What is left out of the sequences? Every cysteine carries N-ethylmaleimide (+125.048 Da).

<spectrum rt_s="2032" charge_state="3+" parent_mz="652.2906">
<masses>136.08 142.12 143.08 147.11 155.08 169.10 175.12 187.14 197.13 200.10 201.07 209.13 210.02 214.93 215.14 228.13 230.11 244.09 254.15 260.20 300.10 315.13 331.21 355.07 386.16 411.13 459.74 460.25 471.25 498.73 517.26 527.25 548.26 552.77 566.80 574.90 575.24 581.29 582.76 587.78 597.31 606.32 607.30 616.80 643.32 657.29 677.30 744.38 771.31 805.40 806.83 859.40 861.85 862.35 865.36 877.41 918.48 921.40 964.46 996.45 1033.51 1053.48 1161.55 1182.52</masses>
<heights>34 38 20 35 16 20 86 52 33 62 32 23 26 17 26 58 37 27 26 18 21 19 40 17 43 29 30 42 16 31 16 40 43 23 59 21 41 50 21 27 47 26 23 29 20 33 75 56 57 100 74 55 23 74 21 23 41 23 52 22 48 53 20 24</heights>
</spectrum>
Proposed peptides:
#1 LTQACMEGHDFHEGVR | very high
PTMs: only the fixed ones | Error: +1.9 ppm | Matched intensity: 39% | Protein match: 3-hydroxyisobutyryl-CoA hydrolase, mitochondrial (Hibch, Q5XIE6) | Protein's organism: Rattus norvegicus | Order not shown by the fragments: G14-V15
Assigned peaks: y(1) 175.12; a(2) 187.14; b(2)-H2O 197.13; b(2) 215.14; y(3) 331.21; y(4) 460.25; y(8)++ 498.73; y(9)++ 527.25; y(10)-H2O++ 582.76; y(5) 597.31; y(11)++ 657.29; y(6) 744.38; y(12)++ 771.31; y(13)++ 806.83; y(7) 859.40; y(14)-H2O++ 861.85; y(14)-NH3++ 862.35; y(15)++ 921.40; y(8) 996.45; y(9) 1053.48; y(10) 1182.52

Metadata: Taxon: Rattus norvegicus. Study of how hyperglycemia affects heart sensitivity to ischemia-reperfusion. Isolated rat hearts were perfused ex vivo with normoglycemic or hyperglycemic Krebs-Henseleit buffer and submitted to ischemia-reperfusion, and cardiac mitochondria were analysed by label-free shotgun proteomics. Sample conditions: material: cardiac mitochondria; treatment: ex vivo ischemia-reperfusion; medium: hyperglycemic Krebs-Henseleit buffer. The protease here was trypsin. Data were collected on Q Exactive HF.